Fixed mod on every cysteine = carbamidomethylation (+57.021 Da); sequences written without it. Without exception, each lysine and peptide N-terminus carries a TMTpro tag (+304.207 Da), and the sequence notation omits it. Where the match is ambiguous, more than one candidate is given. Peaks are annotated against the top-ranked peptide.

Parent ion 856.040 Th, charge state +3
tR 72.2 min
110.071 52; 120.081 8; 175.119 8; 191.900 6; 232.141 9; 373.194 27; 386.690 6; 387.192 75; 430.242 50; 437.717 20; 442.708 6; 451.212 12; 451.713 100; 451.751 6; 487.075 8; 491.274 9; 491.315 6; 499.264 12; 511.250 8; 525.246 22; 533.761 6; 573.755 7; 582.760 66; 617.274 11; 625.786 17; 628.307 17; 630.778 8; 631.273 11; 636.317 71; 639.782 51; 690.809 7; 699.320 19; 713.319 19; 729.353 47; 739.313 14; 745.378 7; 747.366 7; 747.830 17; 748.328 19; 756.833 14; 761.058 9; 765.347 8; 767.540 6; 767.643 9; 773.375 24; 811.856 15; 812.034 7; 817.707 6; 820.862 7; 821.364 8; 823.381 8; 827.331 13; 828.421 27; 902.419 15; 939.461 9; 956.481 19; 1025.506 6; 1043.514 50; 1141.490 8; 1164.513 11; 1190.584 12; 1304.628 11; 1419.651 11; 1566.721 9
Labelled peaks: 175.119 y1 | 232.141 y2 | 430.242 y4 | 827.331 y7 | 1141.490 y10 | 636.317 b3 | 773.375 b4 | 387.192 b4++ | 902.419 b5 | 451.713 b5++ | 525.246 b6++ | 1164.513 b7 | 582.760 b7++ | 639.782 b8++ | 713.319 b9++ | 756.833 b10++ | 820.862 b11++ | 499.264 y5-H3PO4 | 628.307 y6-H3PO4 | 729.353 y7-H3PO4 | 828.421 y8-H3PO4 | 956.481 y9-H3PO4 | 1043.514 y10-H3PO4 | 1190.584 y11-H3PO4 | 1304.628 y12-H3PO4 | 1419.651 y13-H3PO4 | 1566.721 y14-H3PO4 | 442.708 b5-H2O++ | 573.755 b7-H2O++ | 630.778 b8-H2O++ | 631.273 b8-NH3++ | 747.830 b10-H2O++ | 811.856 b11-H2O++ | 745.378 a4 | 823.381 prec-H3PO4+++ | 110.071 H immonium | 120.081 F immonium | 748.328 b10-H2O++ 13C | 821.364 b11++ 13C
Suggested sequence: ESDHEFDNFSQVTES(ph)PTGR
Chance of being right: 0.98
Not ruled out: none found
Calculated mass: 2565.0981 Da
Explained intensity: 79%
Taxon: Mus musculus
Order taken from the database: E1-D3, T13-S15, P16-T17

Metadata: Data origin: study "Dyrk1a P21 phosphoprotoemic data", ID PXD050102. In terms of species, the sample is from Mus musculus. Experimental condition: material: whole brain; time: postnatal day 21; extract: phosphopeptide immunoaffinity enrichment. Protease used: trypsin. Tandem mass spectra were obtained on Orbitrap Fusion by means of HCD fragmentation.